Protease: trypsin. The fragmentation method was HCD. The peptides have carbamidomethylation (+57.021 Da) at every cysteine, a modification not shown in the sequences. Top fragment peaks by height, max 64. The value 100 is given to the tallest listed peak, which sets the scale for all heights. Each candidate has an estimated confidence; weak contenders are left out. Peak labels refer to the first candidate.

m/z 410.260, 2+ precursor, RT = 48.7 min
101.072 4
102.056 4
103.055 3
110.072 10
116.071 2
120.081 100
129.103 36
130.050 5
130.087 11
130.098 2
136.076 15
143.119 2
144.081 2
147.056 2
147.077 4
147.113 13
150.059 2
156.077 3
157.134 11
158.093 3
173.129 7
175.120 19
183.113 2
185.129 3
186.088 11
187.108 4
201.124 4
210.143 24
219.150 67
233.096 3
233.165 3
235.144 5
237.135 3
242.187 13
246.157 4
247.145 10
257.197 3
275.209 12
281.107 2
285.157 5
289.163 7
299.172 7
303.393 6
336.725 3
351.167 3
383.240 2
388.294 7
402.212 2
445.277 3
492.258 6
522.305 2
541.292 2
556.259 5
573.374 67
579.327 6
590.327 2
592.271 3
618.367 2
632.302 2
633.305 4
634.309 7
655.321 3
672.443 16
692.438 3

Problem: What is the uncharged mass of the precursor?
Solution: Multiplying (m/z − 1.00728) by 2 gives a neutral mass of 818.505 Da.

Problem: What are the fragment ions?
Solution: y1 (147.113); y2 (275.209); y3 (388.294); y5 (573.374); y6 (672.443); y6²⁺ (336.725); b2 (247.145); y1-H2O (129.103); y1-NH3 (130.087); y2-H2O (257.197); a2 (219.150); int. GQ-CO (158.093); int. GQ (186.088); int. LK (242.187); int. VGQ (285.157); int. GQL (299.172); immonium Q (101.072); immonium F (120.081)

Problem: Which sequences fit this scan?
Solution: FVGQLKK (98%)